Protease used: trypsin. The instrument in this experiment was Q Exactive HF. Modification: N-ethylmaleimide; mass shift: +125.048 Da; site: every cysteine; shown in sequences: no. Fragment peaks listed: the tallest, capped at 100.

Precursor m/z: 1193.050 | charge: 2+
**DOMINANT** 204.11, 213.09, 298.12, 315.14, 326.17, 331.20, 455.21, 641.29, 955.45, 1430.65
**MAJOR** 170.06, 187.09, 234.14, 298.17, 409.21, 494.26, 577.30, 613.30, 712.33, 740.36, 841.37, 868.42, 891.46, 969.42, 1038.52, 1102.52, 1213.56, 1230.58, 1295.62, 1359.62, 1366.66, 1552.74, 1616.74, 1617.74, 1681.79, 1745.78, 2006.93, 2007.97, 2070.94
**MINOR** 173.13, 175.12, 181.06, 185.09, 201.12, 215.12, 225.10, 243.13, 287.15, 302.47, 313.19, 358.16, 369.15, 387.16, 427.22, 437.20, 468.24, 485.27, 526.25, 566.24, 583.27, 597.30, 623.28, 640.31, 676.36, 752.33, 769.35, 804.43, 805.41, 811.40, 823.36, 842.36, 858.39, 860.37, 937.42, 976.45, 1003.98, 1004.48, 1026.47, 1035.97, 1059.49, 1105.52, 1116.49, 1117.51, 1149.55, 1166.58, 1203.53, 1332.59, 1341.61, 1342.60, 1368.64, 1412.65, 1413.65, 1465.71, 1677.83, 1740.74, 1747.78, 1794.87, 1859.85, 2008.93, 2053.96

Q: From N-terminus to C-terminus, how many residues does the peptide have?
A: It has 20 residues.

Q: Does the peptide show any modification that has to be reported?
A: Yep: oxidation on M16.

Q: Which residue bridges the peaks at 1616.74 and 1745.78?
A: The difference is 129.04, which corresponds to glutamate (E), residue mass 129.04.

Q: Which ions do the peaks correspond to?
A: 234.14 [y2], 331.20 [y3], 494.26 [y4], 641.29 [y5], 740.36 [y6], 811.40 [y7], 868.42 [y8], 955.45 [y9], 1102.52 [y10], 1230.58 [y11], 1359.62 [y12], 1616.74 [y14], 1745.78 [y15], 2070.94 [y18], 1035.97 [y18^2], 315.14 [b2], 640.31 [b5], 769.35 [b6], 1026.47 [b8], 313.19 [y3-H2O], 577.30 [y5-CH4SO], 676.36 [y6-CH4SO], 804.43 [y8-CH4SO], 891.46 [y9-CH4SO], 1038.52 [y10-CH4SO], 1166.58 [y11-CH4SO], 1213.56 [y11-NH3], 1295.62 [y12-CH4SO], 1341.61 [y12-H2O], 1342.60 [y12-NH3], 1366.66 [y13-CH4SO], 1552.74 [y14-CH4SO], 1681.79 [y15-CH4SO], 1794.87 [y16-CH4SO], 2006.93 [y18-CH4SO], 1003.98 [y18-CH4SO^2], 298.12 [b2-NH3], 623.28 [b5-NH3], 752.33 [b6-NH3], 937.42 [b7-H2O], 287.15 [a2], 185.09 [internal PS], 213.09 [internal PD], 243.13 [internal IE], 326.17 [internal PDI], 358.16 [internal DIE], 369.15 [internal EWA-H2O], 387.16 [internal EWA], 455.21 [internal PDIE], 712.33 [internal PDIEWA], 1004.48 [y18-CH4SO^2 13C], 1617.74 [y14 13C]

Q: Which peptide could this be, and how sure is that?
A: WQPDIEWAEQFSGAVM[Oxidation]YPSK
Match confidence: 0.99

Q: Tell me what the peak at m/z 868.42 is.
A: m/z 868.42 is due to y8, that is, the last 8 residues (GAVMYPSK), charge 1+.